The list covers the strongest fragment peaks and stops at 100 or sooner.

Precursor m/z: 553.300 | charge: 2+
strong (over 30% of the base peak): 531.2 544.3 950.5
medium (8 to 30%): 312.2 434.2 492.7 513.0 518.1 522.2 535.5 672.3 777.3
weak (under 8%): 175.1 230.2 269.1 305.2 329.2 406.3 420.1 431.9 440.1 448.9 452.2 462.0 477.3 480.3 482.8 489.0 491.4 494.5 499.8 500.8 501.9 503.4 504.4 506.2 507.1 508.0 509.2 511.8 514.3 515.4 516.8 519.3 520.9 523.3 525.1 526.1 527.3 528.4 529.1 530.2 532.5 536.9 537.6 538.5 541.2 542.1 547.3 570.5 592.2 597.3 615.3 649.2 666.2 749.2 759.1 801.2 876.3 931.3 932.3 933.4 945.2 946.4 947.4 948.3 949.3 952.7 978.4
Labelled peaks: y3 = 329.2, y5 = 514.3, y7 = 672.3, b1 = 434.2, b2 = 491.4, b3 = 592.2, b4 = 649.2, b5 = 777.3, b7 = 931.3, y3-NH3 = 312.2, p-H2O(2+) = 544.3
First choice: (+304.21)-EGTGQPGR, probability 95%
Explained intensity: 27%
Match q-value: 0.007
Residues the ladder does not order: P6-G7

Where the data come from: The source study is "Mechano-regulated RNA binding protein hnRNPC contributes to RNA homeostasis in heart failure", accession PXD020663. Organism: Homo sapiens. The sample was digested using trypsin. Precursors were fragmented using CID; instrument: Orbitrap Fusion Lumos. Fragment masses are of low resolution, good to about 0.5 m/z.